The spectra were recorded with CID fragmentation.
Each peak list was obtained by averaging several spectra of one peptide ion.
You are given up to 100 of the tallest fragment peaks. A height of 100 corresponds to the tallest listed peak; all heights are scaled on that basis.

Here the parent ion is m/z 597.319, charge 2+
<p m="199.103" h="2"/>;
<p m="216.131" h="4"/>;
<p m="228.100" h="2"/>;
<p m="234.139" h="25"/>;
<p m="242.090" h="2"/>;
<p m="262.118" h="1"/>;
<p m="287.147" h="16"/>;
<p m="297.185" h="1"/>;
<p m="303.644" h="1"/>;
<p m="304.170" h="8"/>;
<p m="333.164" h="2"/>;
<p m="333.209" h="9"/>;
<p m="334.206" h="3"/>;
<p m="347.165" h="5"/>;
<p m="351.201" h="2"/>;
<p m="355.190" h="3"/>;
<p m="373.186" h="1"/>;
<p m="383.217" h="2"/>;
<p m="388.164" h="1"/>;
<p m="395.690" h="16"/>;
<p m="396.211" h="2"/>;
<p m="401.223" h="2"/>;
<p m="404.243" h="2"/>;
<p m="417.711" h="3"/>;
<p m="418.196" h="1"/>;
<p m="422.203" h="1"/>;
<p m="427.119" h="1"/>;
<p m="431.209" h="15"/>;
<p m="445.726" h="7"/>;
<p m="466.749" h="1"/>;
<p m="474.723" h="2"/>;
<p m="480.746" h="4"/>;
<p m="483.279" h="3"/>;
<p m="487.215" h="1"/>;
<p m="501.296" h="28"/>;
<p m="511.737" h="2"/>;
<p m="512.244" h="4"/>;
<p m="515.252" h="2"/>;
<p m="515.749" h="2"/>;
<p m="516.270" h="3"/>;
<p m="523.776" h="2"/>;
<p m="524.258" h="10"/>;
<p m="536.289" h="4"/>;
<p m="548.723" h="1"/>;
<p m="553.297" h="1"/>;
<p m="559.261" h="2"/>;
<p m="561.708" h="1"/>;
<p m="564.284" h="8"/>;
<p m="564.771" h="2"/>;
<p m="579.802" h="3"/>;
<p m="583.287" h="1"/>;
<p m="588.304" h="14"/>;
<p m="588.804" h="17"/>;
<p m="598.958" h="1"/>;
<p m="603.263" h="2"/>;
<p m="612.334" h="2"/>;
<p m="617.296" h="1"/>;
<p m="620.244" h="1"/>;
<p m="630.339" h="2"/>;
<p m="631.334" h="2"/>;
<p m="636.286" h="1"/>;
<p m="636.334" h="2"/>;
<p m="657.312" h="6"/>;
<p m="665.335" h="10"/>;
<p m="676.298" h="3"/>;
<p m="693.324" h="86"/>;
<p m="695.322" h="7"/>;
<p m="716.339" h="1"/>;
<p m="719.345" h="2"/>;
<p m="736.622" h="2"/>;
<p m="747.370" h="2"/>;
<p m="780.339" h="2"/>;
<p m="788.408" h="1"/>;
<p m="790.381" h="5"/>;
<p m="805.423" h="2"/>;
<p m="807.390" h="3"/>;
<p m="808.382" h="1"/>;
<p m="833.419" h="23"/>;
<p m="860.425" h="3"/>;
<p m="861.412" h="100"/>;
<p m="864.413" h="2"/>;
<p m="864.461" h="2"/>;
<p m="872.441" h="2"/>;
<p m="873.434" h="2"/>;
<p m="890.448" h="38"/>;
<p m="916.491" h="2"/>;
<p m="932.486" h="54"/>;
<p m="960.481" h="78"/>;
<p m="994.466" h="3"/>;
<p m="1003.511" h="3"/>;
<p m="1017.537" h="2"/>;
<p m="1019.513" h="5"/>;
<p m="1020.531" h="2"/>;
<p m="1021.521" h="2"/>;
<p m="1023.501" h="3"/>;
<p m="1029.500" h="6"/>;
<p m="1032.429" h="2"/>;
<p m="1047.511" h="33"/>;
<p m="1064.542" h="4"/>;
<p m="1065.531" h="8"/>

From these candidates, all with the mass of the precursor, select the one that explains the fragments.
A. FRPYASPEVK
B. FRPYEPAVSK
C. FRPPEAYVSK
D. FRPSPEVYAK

B. Matched fragment ions of the b and y series: 10 for A, 21 for B, 13 for C and 7 for D.

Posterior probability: 99%
Peak assignments: y2 at 234.139, y3 at 333.209, y4 at 404.243, y5 at 501.296, y6 at 630.339, y8 at 890.448, y8++ at 445.726, y9++ at 523.776, b2 at 304.170, b3 at 401.223, b4 at 564.284, b5 at 693.324, b5++ at 347.165, b6 at 790.381, b6++ at 395.690, b7 at 861.412, b7++ at 431.209, b8 at 960.481, b8++ at 480.746, b9 at 1047.511, b9++ at 524.258, y2-H2O at 216.131, y5-H2O at 483.279, y6-H2O at 612.334, y8-H2O at 872.441, b2-NH3 at 287.147, b3-H2O at 383.217, b5-NH3 at 676.298, b7-H2O++ at 422.203, b9-H2O at 1029.500, b9-H2O++ at 515.252, b9-NH3++ at 515.749, a4 at 536.289, a5 at 665.335, a7 at 833.419, a8 at 932.486, a9 at 1019.513, p-H2O++ at 588.304, p-NH3++ at 588.804, internal PAVS at 355.190, internal PYEP at 487.215, internal PYEPAV at 657.312, a9 iso1 at 1020.531, a9 iso2 at 1021.521